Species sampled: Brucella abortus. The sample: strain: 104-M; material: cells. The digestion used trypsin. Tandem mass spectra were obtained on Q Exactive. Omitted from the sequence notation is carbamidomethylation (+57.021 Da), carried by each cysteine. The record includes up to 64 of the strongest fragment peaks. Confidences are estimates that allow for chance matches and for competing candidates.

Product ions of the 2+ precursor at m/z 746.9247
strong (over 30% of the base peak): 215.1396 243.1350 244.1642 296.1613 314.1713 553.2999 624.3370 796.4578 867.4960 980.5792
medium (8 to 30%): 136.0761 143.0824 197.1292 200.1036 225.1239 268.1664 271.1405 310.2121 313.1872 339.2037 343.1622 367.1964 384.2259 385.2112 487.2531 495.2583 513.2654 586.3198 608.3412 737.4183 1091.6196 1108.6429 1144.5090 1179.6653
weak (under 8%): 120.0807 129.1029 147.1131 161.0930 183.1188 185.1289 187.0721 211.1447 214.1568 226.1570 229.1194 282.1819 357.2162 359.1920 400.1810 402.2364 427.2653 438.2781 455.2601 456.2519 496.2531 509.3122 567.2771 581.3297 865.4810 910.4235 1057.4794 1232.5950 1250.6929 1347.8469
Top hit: ELAAQIAPLVGADPK
ID confidence: 0.99
Mods: none
Monoisotopic mass: 1491.8297 Da
Error: +3.4 ppm
Backbone bonds with an ion: 11 of 14
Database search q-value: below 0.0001
Precursor neutral mass: 1491.835 Da
Order taken from the database: E1-L2, P8-L9, G11-A12
Ions assigned:
- y1-H2O+, 129.1029
- int. AA, 143.0824
- y1+, 147.1131
- int. LA, 185.1289
- int. AD, 187.0721
- int. AQ, 200.1036
- int. PL, 211.1447
- a2+, 215.1396
- b2-H2O+, 225.1239
- y2-H2O+, 226.1570
- b2+, 243.1350
- y2+, 244.1642
- int. AAQ, 271.1405
- int. IAP, 282.1819
- b3-H2O+, 296.1613
- int. PLV, 310.2121
- int. AQI, 313.1872
- b3+, 314.1713
- int. VGAD, 343.1622
- a4+, 357.2162
- y3+, 359.1920
- b4-H2O+, 367.1964
- int. LAAQ, 384.2259
- b4+, 385.2112
- y5+, 487.2531
- b5-H2O+, 495.2583
- b5+, 513.2654
- int. PLVGAD, 553.2999
- y12-H2O++, 581.3297
- y6+, 586.3198
- b6-H2O+, 608.3412
- y8+, 796.4578
- y9+, 867.4960
- y10+, 980.5792
- y11-NH3+, 1091.6196
- y11+, 1108.6429
- y12+, 1179.6653
- y13+, 1250.6929